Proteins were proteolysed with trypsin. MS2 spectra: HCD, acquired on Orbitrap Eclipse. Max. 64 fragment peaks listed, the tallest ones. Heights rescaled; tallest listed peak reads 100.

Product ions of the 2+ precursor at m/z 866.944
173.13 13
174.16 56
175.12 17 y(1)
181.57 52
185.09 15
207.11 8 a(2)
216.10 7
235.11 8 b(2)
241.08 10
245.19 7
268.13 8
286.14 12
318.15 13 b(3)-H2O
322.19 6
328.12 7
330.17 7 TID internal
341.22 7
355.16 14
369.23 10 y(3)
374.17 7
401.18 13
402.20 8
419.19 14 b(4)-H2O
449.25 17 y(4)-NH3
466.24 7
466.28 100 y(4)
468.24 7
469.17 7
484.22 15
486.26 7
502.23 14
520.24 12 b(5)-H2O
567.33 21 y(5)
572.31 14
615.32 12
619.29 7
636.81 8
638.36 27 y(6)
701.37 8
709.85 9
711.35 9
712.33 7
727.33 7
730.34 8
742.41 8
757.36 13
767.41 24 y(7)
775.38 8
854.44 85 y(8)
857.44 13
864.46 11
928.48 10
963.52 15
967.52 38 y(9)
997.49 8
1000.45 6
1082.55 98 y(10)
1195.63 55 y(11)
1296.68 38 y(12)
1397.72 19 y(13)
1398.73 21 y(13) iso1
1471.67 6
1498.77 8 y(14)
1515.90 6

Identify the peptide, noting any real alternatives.
FSTTTIDISEATPPPR (99%)

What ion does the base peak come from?
The identity of the m/z 466.28 peak is y(4): the last 4 residues (PPPR), charge 1+.

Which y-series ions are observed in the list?
y1, y3, y4, y5, y6, y7, y8, y9, y10, y11, y12, y13 and y14.

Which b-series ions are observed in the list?
b2.